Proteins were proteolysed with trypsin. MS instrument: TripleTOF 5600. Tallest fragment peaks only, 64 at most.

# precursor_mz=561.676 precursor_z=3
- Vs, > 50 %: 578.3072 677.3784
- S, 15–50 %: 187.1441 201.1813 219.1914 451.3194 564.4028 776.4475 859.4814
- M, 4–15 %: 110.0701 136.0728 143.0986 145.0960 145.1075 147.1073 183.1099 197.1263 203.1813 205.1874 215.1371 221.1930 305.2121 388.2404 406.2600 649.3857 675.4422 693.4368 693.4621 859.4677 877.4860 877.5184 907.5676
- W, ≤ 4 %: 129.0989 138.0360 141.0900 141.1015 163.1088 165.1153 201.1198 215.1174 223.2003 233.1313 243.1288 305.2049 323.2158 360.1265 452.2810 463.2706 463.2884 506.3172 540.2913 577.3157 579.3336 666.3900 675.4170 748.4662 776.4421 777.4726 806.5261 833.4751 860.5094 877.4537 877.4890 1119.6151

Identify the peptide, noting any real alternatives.
[iTRAQ8plex]-TGDVVTIELK[iTRAQ8plex] (prob. 0.99)

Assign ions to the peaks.
187.1441 TI-CO internal
197.1263 TI-H2O internal
215.1371 TI internal
305.2121 cleaved tag
406.2600 b1
451.3194 y1
463.2884 b2
564.4028 y2
578.3072 b3
649.3857 a4
675.4422 y3-H2O
677.3784 b4
693.4368 y3
776.4475 b5
806.5261 y4
859.4814 b6-H2O
877.4890 b6
907.5676 y5
1119.6151 b8

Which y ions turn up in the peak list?
y1, y2, y3, y4 and y5.

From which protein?
3-isopropylmalate dehydratase (DS421_19g637470, A0A6B9V4X4), residues 204 to 213.